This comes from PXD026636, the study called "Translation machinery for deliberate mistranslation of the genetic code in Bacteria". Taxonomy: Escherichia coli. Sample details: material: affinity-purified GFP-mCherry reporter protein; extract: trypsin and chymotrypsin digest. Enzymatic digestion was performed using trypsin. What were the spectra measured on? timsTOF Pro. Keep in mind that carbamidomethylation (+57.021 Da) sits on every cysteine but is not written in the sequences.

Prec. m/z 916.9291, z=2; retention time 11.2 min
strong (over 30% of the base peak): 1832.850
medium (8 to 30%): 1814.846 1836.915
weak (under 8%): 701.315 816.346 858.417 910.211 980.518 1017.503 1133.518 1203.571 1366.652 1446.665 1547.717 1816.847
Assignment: EGVTGWADTTMLHSEAK
Confidence in the match: 0.90
Could also be: nothing close
Calculated monoisotopic mass: 1831.8411 Da; Share of listed intensity explained: 78%; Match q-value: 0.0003; Taxon: Escherichia coli
Identified fragments: 1832.850: prec, 1547.717: y14, 1203.571: y11, 1017.503: y9, 816.346: b8, 1446.665: y13, 701.315: b7